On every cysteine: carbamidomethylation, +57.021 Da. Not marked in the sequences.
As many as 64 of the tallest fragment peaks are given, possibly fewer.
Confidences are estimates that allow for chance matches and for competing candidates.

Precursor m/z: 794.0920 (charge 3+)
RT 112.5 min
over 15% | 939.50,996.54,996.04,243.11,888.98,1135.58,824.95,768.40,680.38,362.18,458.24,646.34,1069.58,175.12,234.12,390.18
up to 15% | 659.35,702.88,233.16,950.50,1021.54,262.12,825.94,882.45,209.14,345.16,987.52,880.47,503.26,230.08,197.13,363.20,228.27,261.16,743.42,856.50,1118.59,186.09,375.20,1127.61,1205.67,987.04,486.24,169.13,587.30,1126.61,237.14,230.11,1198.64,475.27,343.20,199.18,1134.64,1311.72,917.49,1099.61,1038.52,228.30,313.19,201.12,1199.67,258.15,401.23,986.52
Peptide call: GANFLTQLMLRPGVSDLTGSFR, 0.90
Molecular formula: C105H170N30O31S; Precursor mass error: +7.2 ppm; Intensity explained: 74%; Bonds covered: 14 of 21; Protein: Dolichol-phosphate mannosyltransferase subunit 1 (733008, Q1HPN8); Neutral mass: 2379.254 Da
Fragment ions: [(939.50, "y17++"), (996.54, "y18++ isotope"), (996.04, "y18++"), (243.11, "b3"), (888.98, "y16++"), (1135.58, "y11"), (824.95, "y15++"), (768.40, "y14++"), (680.38, "y6"), (362.18, "a4"), (646.34, "y12++"), (1069.58, "y19++"), (175.12, "y1"), (234.12, "int(NF-CO)"), (390.18, "b4"), (702.88, "y13++"), (233.16, "int(FL-CO)"), (262.12, "int(NF)"), (987.52, "y18-NH3++"), (880.47, "y16-NH3++"), (503.26, "b5"), (261.16, "int(FL)"), (186.09, "int(AN)"), (375.20, "int(NFL)"), (987.04, "y18-H2O++"), (486.24, "b5-NH3"), (1126.61, "y20++"), (230.11, "int(TQ)"), (475.27, "a5"), (343.20, "int(LTQ)"), (1038.52, "y10"), (986.52, "b19++")]

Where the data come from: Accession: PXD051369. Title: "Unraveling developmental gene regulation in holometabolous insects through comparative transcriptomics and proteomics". Organism(s): Bombyx mori. The sample: material: whole animal; time: egg, freshly laid (white); stage: egg. The digest was prepared with trypsin. Fragmentation was carried out by HCD, with Orbitrap Exploris 480 as the instrument.